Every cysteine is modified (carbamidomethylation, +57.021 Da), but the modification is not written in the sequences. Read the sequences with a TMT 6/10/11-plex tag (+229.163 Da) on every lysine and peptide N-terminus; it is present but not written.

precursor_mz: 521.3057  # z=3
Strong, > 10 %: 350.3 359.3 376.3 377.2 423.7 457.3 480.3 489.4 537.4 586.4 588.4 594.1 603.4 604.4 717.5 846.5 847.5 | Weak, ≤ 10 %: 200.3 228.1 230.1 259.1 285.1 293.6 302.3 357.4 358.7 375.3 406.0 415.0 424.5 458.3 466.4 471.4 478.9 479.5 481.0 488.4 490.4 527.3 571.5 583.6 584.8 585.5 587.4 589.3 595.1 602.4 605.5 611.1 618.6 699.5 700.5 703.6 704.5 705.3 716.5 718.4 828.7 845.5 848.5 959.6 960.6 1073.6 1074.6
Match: VQMEEINLK
Match confidence: 0.99
PTMs: only the fixed ones; Precursor error: +0.1 ppm; Share of listed intensity explained: 81%; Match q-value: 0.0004; Source protein: 50S ribosomal protein L3, chloroplastic (PECAL_3P16720, A0A8J2SH30); Location: 350-358; Protein's organism: Pelagomonas calceolata; Measured neutral mass: 1560.895 Da
Fragment ions:
376.3  y1
489.4  y2
603.4  y3
302.3  y3^2
716.5  y4
845.5  y5
457.3  b2
588.4  b3
717.5  b4
846.5  b5
959.6  b6
480.3  b6^2
1073.6  b7
537.4  b7^2
594.1  b8^2
586.4  y3-NH3
350.3  b4-H2O^2 or y4-NH3^2
423.7  b5^2 or y5^2
377.2  y1+i
458.3  b2+i
490.4  y2+i
587.4  y3-NH3+i
589.3  b3+i
604.4  y3+i
718.4  b4+i
847.5  b5+i
960.6  b6+i
1074.6  b7+i

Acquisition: Material from Pelagomonas calceolata was analysed. Sample details: strain: CCMP1756; material: cells; medium: Aquil synthetic seawater; mixed conditions: iron replete, deplete and resupply at high and low light, day and night, plus pooled reference; fraction: 9. Protein cleavage by trypsin. Instrument: LTQ Orbitrap Velos (fragmentation by CID). Expect fragment mass errors of up to 0.5 m/z.